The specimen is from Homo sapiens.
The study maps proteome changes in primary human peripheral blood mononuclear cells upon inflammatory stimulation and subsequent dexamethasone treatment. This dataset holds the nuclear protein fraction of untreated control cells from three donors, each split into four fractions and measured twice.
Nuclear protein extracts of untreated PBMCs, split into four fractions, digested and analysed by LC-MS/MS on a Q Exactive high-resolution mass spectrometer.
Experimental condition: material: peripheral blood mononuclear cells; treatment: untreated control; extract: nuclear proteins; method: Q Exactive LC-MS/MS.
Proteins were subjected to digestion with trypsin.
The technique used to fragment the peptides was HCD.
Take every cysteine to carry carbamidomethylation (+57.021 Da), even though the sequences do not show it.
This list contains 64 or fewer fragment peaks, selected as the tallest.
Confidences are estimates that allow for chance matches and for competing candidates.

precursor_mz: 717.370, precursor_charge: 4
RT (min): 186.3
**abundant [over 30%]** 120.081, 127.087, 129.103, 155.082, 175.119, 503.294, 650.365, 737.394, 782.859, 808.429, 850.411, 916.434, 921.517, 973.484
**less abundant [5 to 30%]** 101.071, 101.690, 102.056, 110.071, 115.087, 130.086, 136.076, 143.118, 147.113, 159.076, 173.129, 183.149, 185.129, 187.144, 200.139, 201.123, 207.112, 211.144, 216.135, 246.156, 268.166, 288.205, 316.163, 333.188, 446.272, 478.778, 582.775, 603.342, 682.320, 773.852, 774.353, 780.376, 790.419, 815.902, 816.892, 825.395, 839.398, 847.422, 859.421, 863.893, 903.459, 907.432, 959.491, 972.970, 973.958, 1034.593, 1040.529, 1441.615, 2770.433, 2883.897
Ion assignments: y1+ 175.119 | y2+ 246.156 | y3+ 333.188 | y4+ 446.272 | y5+ 503.294 | y6+ 650.365 | y7+ 737.394 | y8+ 808.429 | y9+ 921.517 | y10+ 1034.593 | b2+ 155.082 | b3+ 268.166 | b15++ 780.376 | b16++ 815.902 | b17++ 859.421 | b18++ 916.434 | b19++ 972.970 | y3-NH3+ 316.163 | y8-H2O+ 790.419 | b17-H2O++ 850.411 | b18-H2O++ 907.432 | a2+ 127.087 | int. AS 159.076 | int. LS-CO 173.129 | int. PL-CO 183.149 | int. LA 185.129 | int. LS 201.123 | int. PL 211.144 | imm Q 101.071 | imm H 110.071 | imm F 120.081
First choice: GPLPLSSQHRGDADQASNILASFGLSAR selected as M+1 - high
Modified residues: none | Bond coverage: 15 of 27 | From protein: Matrin-3 (MATR3, P43243)